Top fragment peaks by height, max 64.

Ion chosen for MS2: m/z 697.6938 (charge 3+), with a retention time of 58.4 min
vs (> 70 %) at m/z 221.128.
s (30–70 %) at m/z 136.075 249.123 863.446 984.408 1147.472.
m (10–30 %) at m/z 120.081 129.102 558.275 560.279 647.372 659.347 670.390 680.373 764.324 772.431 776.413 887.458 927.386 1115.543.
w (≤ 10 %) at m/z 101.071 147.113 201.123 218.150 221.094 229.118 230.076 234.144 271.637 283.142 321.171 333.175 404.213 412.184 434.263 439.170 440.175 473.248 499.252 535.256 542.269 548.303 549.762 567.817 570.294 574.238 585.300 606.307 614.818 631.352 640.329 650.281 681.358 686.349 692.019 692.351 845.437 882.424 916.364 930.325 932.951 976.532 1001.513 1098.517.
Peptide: RSTQSVLDNNLSEVNSISK
Confidence in the match: high, 99%
Calculated monoisotopic mass: 2090.0604 Da; Explained intensity: 37%; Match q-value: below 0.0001
Marked peaks:
y1+	147.113
y2+	234.144
y4+	434.263
y5+	548.303
y6+	647.372
y7+	776.413
y8+	863.446
y9+	976.532
b4+	473.248
b5+	560.279
b6+	659.347
b7+	772.431
b8+	887.458
b10+	1115.543
b10++	558.275
b11++	614.818
y1-H2O+	129.102
y8-H2O+	845.437
b5-H2O+	542.269
b5-H2O++	271.637
b6-H2O++	321.171
b10-NH3+	1098.517
b10-NH3++	549.762
b11-NH3++	606.307
a6+	631.352
prec-NH3+++	692.019
imm(Q)	101.071
prec-NH3+++ 13C	692.351
Likely also present: TFYGYNDMADAK, charge 2, m/z 698.30; its peaks: y2+ 218.150, b2+ 249.123, y3+ 333.175, y4+ 404.213, b3+ 412.184, y5+ 535.256, y6+ 650.281, y7+ 764.324, y8+ 927.386, y9+ 984.408, y10+ 1147.472

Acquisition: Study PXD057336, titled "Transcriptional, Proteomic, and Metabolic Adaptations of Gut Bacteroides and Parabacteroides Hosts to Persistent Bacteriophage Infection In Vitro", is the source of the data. Protease used: trypsin. Recorded with HCD fragmentation (instrument: Orbitrap Exploris 480).